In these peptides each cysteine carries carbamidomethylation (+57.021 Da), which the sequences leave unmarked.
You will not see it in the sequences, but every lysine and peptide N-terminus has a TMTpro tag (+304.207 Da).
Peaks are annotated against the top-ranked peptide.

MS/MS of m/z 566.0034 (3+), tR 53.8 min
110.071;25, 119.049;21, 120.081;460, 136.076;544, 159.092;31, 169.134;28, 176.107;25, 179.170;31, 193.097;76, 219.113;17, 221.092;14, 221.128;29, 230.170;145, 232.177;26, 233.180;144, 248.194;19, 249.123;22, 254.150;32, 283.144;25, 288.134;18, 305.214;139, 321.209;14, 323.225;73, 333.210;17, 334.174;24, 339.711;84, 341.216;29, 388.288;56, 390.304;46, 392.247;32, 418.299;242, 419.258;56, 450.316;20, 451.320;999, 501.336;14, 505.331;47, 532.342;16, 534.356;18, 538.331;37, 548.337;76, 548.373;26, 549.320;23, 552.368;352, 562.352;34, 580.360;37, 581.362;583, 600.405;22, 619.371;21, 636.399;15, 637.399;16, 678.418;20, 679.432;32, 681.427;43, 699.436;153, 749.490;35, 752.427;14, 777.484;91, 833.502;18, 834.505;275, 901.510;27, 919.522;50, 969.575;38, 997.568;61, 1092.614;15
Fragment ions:
| m/z | ion |
|---|---|
| 120.08 | immonium F |
| 136.08 | immonium Y |
| 193.10 | internal GY-CO |
| 221.09 | internal GY |
| 221.13 | internal FT-CO |
| 249.12 | internal FT |
| 254.15 | internal PVG |
| 305.21 | cleaved tag |
| 341.22 | y3-H2O²⁺ |
| 390.30 | a1 |
| 418.30 | b1 |
| 451.32 | y1 |
| 534.36 | y2-H2O |
| 549.32 | y7-H2O²⁺ |
| 552.37 | y2 |
| 581.36 | b2 |
| 678.42 | b3 |
| 681.43 | y3-H2O |
| 699.44 | y3 |
| 749.49 | a4 |
| 777.48 | b4 |
| 834.51 | b5 |
| 901.51 | y5-H2O |
| 919.52 | y5 |
| 969.58 | a6 |
| 997.57 | b6 |
Potential peptides:
1) IYPVGYFTK: high, 99%
Modifications: only the fixed ones; Theoretical neutral mass: 1694.9893 Da; Precursor mass error: -0.5 ppm; Explained intensity: 76%; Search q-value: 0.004; Observed mass: 1694.988 Da; Order taken from the database: none

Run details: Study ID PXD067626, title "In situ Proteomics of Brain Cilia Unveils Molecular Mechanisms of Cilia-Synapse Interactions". The sample was obtained from Mus musculus. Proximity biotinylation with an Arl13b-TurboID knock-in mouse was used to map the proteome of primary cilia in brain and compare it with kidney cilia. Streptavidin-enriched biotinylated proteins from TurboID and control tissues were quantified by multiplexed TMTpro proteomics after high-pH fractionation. Sample details: extract: streptavidin-enriched biotinylated proteins; fraction: fraction 1. The proteins had been digested by trypsin. Method used for fragmentation: HCD.